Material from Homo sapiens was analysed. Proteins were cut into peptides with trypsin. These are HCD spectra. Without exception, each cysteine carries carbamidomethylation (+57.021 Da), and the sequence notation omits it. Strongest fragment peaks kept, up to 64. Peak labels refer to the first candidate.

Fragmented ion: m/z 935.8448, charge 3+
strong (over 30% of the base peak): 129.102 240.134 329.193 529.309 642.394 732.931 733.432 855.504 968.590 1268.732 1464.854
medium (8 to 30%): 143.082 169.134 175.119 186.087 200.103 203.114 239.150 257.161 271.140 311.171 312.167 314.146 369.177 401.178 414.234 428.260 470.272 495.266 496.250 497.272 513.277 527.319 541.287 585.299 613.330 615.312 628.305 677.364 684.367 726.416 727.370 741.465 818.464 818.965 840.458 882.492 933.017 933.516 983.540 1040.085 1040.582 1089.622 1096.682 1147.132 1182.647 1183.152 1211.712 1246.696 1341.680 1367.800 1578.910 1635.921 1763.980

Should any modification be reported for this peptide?
Yes, the peptide has carbamylation on the N-terminus.

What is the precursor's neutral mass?
With 1.00728 as the proton mass, (m/z − 1.00728) × 3 = 2804.513 Da.

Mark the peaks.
[(1464.854, "y14"), (1268.732, "y12"), (855.504, "y8"), (968.590, "y9"), (529.309, "y5"), (329.193, "y3"), (733.432, "y14^2+ isotope"), (732.931, "y14^2+"), (642.394, "y6"), (186.087, "b2"), (200.103, "int. AQ"), (1040.582, "y21^2+ isotope"), (1096.682, "y10"), (1183.152, "y24^2+ isotope"), (983.540, "y20^2+"), (1367.800, "y13"), (513.277, "b5"), (741.465, "y7"), (369.177, "int. PVGD"), (882.492, "y18^2+"), (1635.921, "y16"), (933.516, "y19^2+ isotope"), (496.250, "b5-NH3"), (497.272, "int. PVGDK"), (628.305, "b6"), (1182.647, "y24^2+"), (1147.132, "y23^2+"), (818.965, "y16^2+ isotope"), (727.370, "b7"), (428.260, "y4"), (257.161, "int. QK"), (1246.696, "y25^2+"), (1040.085, "y21^2+"), (314.146, "b3"), (1211.712, "y11"), (933.017, "y19^2+"), (311.171, "int. NPV"), (175.119, "y1"), (840.458, "b8"), (1341.680, "b14"), (414.234, "int. KADV"), (312.167, "y3-NH3"), (541.287, "b11-H2O^2+"), (818.464, "y16^2+"), (1578.910, "y15"), (1763.980, "y18"), (495.266, "b5-H2O"), (1089.622, "y22^2+")]

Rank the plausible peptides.
[+43.0058]-AAQKADVLTTGAGNPVGDKLNVITVGPR (99%)

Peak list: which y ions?
y1, y3, y4, y5, y6, y7, y8, y9, y10, y11, y12, y13, y14, y15, y16, y18, y19, y20, y21, y22, y23, y24 and y25.

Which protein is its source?
Catalase (CAT, P04040), residues 20 to 47.

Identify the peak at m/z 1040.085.
m/z: 1040.085 | Ion: y21^2+ | Description: the last 21 residues (LTTGAGNPVGDKLNVITVGPR), charge 2+